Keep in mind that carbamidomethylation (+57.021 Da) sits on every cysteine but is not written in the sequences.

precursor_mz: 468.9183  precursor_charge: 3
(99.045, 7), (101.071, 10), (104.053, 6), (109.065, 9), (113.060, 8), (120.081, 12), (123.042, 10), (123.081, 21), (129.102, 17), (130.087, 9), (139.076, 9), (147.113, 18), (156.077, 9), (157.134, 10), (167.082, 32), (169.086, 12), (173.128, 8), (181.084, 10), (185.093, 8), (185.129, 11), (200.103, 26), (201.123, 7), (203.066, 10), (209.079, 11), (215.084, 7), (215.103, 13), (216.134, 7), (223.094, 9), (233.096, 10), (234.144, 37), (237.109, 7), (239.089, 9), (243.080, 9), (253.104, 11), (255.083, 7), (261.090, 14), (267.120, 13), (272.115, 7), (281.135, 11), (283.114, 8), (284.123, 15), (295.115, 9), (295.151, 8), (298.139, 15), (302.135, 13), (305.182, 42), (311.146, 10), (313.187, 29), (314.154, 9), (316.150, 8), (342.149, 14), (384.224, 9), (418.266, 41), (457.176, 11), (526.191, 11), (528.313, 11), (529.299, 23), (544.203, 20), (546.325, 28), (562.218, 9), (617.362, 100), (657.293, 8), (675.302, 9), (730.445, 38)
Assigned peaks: 147.11: y1+; 234.14: y2+; 305.18: y3+; 418.27: y4+; 546.33: y5+; 617.36: y6+; 730.45: y7+; 261.09: b2+; 562.22: b5+; 675.30: b6+; 129.10: y1-H2O+; 130.09: y1-NH3+; 216.13: y2-H2O+; 201.12: y4-NH3++; 528.31: y5-H2O+; 529.30: y5-NH3+; 243.08: b2-H2O+; 342.15: b3-H2O+; 457.18: b4-H2O+; 544.20: b5-H2O+; 657.29: b6-H2O+; 233.10: a2+; 157.13: LA-CO internal; 185.13: LA internal; 200.10: AQ internal; 203.07: DS internal; 215.10: VD internal; 284.12: VDS-H2O internal; 298.14: DSL-H2O internal; 302.14: VDS internal; 313.19: LAQ internal; 316.15: DSL internal; 384.22: AQLA internal; 101.07: immonium Q; 104.05: immonium M
Top hit: EMVDSLLAQLASK - 0.99
Mods: none; Formula: C60H105N15O21S; Bonds covered: 9 of 12; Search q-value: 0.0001; Measured neutral mass: 1403.733 Da; Stretches of unproven order: E1-M2, V3-S5

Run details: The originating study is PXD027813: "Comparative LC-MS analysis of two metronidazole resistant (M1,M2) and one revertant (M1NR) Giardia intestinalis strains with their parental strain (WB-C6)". The sample analysed here came from Giardia lamblia ATCC 50803. Conditions of this sample: material: trophozoite cells; medium: TYI-S-33; strain: WB-C6; genotype: parental, metronidazole sensitive. The enzyme used for digestion was trypsin. Peptides were fragmented with HCD and the spectra were recorded on Q Exactive Plus.